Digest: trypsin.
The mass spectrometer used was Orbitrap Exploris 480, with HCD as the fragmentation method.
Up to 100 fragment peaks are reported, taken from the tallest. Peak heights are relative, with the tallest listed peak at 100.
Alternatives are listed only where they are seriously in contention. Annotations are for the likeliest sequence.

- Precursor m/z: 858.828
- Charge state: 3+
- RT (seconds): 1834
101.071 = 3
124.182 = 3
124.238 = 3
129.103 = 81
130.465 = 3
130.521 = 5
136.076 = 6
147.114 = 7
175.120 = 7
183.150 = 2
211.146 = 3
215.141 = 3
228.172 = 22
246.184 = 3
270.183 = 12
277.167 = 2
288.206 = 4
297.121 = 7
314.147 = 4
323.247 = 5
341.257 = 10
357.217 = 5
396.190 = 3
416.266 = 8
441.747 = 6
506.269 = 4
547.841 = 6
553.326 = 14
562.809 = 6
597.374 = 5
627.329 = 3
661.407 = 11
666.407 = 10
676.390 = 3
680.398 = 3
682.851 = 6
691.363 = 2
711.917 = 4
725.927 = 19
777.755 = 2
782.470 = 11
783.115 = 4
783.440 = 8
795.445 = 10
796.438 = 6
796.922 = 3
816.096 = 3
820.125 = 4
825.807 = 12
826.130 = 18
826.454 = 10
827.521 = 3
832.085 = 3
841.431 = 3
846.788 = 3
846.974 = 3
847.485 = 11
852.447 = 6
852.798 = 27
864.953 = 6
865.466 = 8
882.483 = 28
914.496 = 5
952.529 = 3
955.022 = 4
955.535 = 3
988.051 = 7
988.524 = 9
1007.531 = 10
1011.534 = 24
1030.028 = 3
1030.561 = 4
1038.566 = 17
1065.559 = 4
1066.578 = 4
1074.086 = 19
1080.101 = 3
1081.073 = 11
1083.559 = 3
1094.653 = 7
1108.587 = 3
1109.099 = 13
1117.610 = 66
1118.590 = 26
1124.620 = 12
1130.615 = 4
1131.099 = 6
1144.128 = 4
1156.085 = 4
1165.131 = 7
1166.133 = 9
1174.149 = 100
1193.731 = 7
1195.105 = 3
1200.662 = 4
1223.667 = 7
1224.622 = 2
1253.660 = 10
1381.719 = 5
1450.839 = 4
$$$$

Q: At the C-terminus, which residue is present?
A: Arginine [R].

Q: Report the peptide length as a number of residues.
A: A total of 23 residues.

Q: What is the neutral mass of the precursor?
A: Mass (neutral) 2573.462 Da, computed as (m/z − 1.00728) × 3.

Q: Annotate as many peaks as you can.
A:
  101.071 imm. Q
  175.120 y1
  211.146 b2-NH3
  228.172 b2
  270.183 internal VAV
  277.167 y4++
  288.206 y2
  323.247 b3-H2O
  341.257 b3
  416.266 y3
  441.747 y7++
  506.269 y8++
  547.841 b11++
  553.326 y4
  562.809 y9++
  597.374 b12++
  627.329 y10++
  661.407 b13++
  666.407 y5
  682.851 y11-NH3++
  691.363 y11++
  725.927 b14++
  782.470 b15++
  795.445 y6
  827.521 b8
  865.466 y7-NH3
  882.483 y7
  952.529 y16++
  955.022 b18++
  988.051 y17++
  1011.534 y8
  1038.566 y18++
  1065.559 y19-NH3++
  1074.086 y19++
  1080.101 b20++
  1108.587 y20-H2O++
  1109.099 y20-NH3++
  1117.610 y20++
  1124.620 y9
  1144.128 b21++
  1165.131 y21-H2O++
  1174.149 y21++
  1193.731 b12
  1200.662 b22++
  1253.660 y10
  1381.719 y11
  1450.839 b14

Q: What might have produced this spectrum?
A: VKLSATARPVAVQELESELHQLR
Confidence: 90%
Could also be: nothing close

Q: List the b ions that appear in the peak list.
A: b2, b3, b8, b11, b12, b13, b14, b15, b18, b20, b21 and b22.